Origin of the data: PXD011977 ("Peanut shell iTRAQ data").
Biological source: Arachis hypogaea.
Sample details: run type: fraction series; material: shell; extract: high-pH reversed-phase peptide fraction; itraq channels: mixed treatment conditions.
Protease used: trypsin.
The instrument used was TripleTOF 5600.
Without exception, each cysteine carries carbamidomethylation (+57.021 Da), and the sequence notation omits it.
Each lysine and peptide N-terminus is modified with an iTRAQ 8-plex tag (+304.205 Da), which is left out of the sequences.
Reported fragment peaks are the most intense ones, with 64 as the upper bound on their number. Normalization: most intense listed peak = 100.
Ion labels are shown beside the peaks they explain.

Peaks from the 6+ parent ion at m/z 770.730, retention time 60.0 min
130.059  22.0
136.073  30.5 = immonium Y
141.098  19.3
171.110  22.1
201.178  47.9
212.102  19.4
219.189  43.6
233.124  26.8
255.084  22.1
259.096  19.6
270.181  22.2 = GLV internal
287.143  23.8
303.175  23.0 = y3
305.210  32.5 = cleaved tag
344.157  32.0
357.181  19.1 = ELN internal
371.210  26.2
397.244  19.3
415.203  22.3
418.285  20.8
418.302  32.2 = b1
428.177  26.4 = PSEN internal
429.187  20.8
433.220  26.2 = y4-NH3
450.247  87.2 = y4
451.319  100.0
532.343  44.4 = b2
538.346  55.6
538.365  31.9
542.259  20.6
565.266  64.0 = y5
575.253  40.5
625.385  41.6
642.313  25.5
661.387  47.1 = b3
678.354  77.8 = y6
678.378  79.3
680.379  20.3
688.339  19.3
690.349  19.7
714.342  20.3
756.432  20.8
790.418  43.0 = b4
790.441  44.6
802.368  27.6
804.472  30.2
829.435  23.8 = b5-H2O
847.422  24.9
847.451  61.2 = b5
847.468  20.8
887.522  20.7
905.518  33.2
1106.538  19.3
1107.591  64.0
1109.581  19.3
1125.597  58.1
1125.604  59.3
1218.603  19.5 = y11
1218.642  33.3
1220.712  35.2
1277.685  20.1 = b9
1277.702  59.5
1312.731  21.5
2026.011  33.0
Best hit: INEEGPYIGLVIPNSFELNPLLQNPAYTPSENIIDFAGR (high)
Mods: only the fixed ones
Molecular formula: C204[13C]7H324N51[15N]O64
Intensity explained: 32%
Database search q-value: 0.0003
Order not shown by the fragments: P6-G9, L10-T28, P29-I33, A37-R39